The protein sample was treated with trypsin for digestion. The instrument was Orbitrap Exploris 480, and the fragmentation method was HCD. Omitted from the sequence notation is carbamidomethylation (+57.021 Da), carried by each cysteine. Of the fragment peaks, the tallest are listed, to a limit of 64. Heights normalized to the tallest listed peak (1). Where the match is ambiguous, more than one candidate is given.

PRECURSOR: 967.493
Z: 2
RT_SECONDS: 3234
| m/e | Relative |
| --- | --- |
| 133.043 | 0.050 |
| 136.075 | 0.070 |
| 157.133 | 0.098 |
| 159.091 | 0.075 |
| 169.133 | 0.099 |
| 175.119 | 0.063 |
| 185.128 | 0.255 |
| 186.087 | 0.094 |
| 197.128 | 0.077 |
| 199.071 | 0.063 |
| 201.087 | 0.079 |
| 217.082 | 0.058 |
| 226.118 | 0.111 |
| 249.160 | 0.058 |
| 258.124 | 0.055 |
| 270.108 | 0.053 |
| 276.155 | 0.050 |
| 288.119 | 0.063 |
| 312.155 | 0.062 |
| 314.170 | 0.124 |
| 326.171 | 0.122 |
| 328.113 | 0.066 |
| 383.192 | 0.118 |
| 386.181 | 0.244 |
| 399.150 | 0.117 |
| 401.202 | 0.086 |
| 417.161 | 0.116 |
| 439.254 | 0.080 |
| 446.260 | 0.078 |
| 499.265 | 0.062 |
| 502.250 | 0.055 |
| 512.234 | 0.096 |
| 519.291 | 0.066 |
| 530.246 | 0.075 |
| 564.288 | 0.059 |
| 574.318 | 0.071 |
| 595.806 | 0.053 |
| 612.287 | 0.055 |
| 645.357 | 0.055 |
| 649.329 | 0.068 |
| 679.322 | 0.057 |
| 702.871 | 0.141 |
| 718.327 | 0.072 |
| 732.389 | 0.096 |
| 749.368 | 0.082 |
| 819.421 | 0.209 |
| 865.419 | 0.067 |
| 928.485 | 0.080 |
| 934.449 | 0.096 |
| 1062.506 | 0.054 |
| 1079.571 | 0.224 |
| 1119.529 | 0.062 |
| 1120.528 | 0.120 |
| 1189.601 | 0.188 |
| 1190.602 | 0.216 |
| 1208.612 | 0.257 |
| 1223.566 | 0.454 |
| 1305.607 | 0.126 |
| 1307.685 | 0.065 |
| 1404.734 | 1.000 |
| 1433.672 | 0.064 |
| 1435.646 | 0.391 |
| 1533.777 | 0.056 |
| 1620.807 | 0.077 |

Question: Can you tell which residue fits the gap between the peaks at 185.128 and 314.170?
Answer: The spacing of 129.042 matches glutamate (E), whose residue mass is 129.043.

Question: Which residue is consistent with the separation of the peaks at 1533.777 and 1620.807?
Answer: The separation is 87.030, consistent with serine (S) at residue mass 87.032.

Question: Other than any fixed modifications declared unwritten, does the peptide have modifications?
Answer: No modification to report.

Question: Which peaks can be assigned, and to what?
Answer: a2 at 157.133, internal-PV-CO at 169.133, b2 at 185.128, internal-QG at 186.087, internal-PV at 197.128, internal-ES-H2O at 199.071, internal-AE at 201.087, internal-ES at 217.082, internal-AES-H2O at 270.108, y2 at 276.155, internal-AES at 288.119, b3 at 314.170, internal-EPV at 326.171, b4-H2O at 383.192, b4 at 401.202, internal-AESE at 417.161, internal-PVEL at 439.254, y4 at 446.260, a5 at 502.250, b5-H2O at 512.234, b5 at 530.246, y5 at 574.318, y11-H2O 2+ at 595.806, y6 at 645.357, y13 2+ at 702.871, y7 at 732.389, y8 at 819.421, y10 at 1079.571, y11-H2O at 1190.602, y11 at 1208.612, y12 at 1307.685, y13 at 1404.734, y14 at 1533.777, y15 at 1620.807

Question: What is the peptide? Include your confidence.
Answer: IAESEPVELFSSAQGIEK
Confidence in the match: confident, 99%
Could also be: none
Further peaks fit a co-eluting peptide: WAQLPDPGEQYPTFER [z=2] - y1 at 175.119, b2 at 258.124, b3 at 386.181, b4 at 499.265, y5 at 649.329, b8 at 865.419, y10 at 1223.566, y12 at 1435.646